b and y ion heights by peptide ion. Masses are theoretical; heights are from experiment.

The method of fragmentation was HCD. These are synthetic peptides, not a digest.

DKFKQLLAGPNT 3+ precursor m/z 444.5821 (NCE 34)
	(120.066 | 100) = y1
	(244.129 | 28) = b2
	(391.198 | 18) = b3
	(501.293 | 15) = b9++
	(380.721 | 15) = b6++
	(760.435 | 10) = b6
	(647.351 | 10) = b5
	(519.293 | 9) = b4
	(324.179 | 9) = b5++
	(437.263 | 8) = b7++
	(1001.578 | 6) = b9
	(873.519 | 4) = b7
	(472.782 | 4) = b8++
	(549.819 | 4) = b10++
	(944.556 | 3) = b8
	(234.108 | 3) = y2
	(331.161 | 3) = y3
	(685.388 | 3) = y7
	(606.840 | 3) = b11++
	(260.150 | 2) = b4++

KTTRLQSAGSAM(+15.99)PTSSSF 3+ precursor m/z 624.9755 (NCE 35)
	(624.822 | 100) = b12++
	(551.304 | 97) = b11++
	(166.086 | 93) = y1
	(253.118 | 68) = y2
	(515.786 | 31) = b10++
	(1101.601 | 15) = b11
	(472.270 | 11) = b9++
	(728.441 | 10) = b6
	(1248.636 | 10) = b12
	(427.182 | 7) = y4
	(340.150 | 7) = y3
	(443.759 | 7) = b8++
	(943.532 | 6) = b9
	(886.510 | 5) = b8
	(1030.564 | 4) = b10
	(723.872 | 4) = b14++
	(815.473 | 3) = b7
	(408.240 | 3) = b7++
	(528.230 | 3) = y5
	(230.150 | 2) = b2
	(673.348 | 2) = b13++
	(364.724 | 2) = b6++
	(854.420 | 1) = b17++

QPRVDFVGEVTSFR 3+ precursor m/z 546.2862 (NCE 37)
	(795.400 | 100) = y7
	(510.267 | 83) = y4
	(175.119 | 59) = y1
	(596.315 | 55) = b5
	(609.336 | 52) = y5
	(743.383 | 48) = b6
	(409.219 | 25) = y3
	(738.378 | 17) = y6
	(1028.516 | 9) = b9
	(322.187 | 9) = y2
	(614.820 | 8) = b11++
	(899.473 | 7) = b8
	(842.452 | 6) = b7
	(894.468 | 6) = y8
	(226.119 | 4) = b2
	(754.896 | 4) = y13++
	(382.220 | 2) = b3

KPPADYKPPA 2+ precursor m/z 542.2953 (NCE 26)
	(478.248 | 100) = y9++
	(284.160 | 46) = y3
	(800.430 | 33) = b7
	(858.436 | 32) = y8
	(187.108 | 19) = y2
	(226.155 | 14) = b2
	(955.488 | 12) = y9
	(672.335 | 9) = b6
	(497.771 | 7) = b9++
	(429.721 | 7) = y8++
	(449.245 | 6) = b8++

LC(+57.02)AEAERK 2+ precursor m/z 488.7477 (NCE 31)
	(703.373 | 100) = y6
	(432.206 | 52) = y7++
	(632.336 | 27) = y5
	(863.404 | 27) = y7
	(274.122 | 25) = b2
	(503.294 | 25) = y4
	(147.113 | 18) = y1
	(345.159 | 9) = b3

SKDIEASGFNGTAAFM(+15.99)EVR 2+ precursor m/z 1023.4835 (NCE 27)
	(1402.642 | 100) = y13
	(644.325 | 80) = b6
	(1315.610 | 79) = y12
	(1473.679 | 74) = y14
	(997.477 | 54) = y9
	(1111.520 | 53) = y10
	(175.119 | 46) = y1
	(731.357 | 42) = b7
	(1258.589 | 40) = y11
	(935.447 | 39) = b9
	(697.334 | 35) = y5
	(788.378 | 33) = b8
	(444.245 | 32) = b4
	(274.187 | 30) = y2
	(331.161 | 29) = b3
	(839.408 | 28) = y7